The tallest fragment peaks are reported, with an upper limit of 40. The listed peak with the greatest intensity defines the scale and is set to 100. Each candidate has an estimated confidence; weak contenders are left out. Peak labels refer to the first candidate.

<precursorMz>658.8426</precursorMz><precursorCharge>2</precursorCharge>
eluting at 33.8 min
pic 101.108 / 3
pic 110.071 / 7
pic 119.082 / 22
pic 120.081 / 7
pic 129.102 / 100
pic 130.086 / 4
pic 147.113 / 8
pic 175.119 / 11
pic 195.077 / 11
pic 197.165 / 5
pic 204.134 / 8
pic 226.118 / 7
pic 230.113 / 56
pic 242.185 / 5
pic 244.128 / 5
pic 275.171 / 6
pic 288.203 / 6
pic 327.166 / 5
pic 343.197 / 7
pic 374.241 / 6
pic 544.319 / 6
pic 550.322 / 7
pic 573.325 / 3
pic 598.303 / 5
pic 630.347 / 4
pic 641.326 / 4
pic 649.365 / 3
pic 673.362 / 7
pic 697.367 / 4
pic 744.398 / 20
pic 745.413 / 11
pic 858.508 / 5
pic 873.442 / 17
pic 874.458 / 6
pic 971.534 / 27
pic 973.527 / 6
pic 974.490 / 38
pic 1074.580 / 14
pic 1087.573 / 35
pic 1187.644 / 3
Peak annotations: 230.113 -> b2; 974.490 -> y8; 1087.573 -> y9; 744.398 -> y6; 873.442 -> y7; 175.119 -> y1; 673.362 -> y5; 343.197 -> b3; 544.319 -> y4; 288.203 -> y2
Peptide candidates:
#1 TQLTEAEQQIR (99%)
Chemical formula: C54H93N17O21; Monoisotopic mass: 1315.6732 Da; Mass error: -1.9 ppm; Backbone bonds with an ion: 8 of 10; Observed mass: 1315.671 Da

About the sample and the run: The biological source of the sample is Maribacter sp. MAR_2009_72. Digestion: trypsin. These are HCD spectra acquired on Q Exactive HF.